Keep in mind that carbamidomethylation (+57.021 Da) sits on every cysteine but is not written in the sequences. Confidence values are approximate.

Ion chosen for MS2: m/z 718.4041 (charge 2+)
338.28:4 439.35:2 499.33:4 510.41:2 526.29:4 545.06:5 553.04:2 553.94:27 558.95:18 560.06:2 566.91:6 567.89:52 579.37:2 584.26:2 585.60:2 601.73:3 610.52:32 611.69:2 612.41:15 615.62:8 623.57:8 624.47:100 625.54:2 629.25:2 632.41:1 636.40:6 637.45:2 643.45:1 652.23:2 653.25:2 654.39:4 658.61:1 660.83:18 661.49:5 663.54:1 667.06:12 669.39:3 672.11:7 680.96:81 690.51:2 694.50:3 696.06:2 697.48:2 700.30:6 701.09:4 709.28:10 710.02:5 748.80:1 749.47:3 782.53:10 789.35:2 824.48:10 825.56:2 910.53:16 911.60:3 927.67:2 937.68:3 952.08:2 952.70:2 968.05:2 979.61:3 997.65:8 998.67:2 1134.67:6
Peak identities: 439.35 (y4) | 499.33 (b4) | 526.29 (y5) | 558.95 (b10-H2O^2+) | 567.89 (b10^2+) | 612.41 (b5) | 624.47 (b11^2+) | 636.40 (y6-H2O) | 654.39 (y6) | 660.83 (y12^2+) | 669.39 (b6) | 680.96 (b12^2+) | 709.28 (precursor-H2O^2+) | 749.47 (y7-H2O) | 782.53 (b7) | 824.48 (y8) | 825.56 (y8 13C) | 910.53 (b8) | 911.60 (b8 13C) | 937.68 (y9) | 979.61 (b9-H2O) | 997.65 (b9) | 998.67 (b9 13C) | 1134.67 (b10)
Rank 1: DRNLIGLQSHLLG 99%
Calculated mass: 1434.7943 Da | Backbone bonds with an ion: 10 of 12 | Source protein: 5-methyltetrahydrofolate-homocysteine methyltransferase (metH, A0A0H3KAS5) | Taxon: Staphylococcus aureus | Cleavage: one end was not made by the enzyme

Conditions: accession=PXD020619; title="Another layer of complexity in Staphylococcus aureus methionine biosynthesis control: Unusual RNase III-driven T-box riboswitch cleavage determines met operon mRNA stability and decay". The sample is from Staphylococcus aureus subsp. aureus str. Newman. Proteolysis: trypsin. Peptides were fragmented with CID. Fragment masses are of low resolution, good to about 0.5 m/z.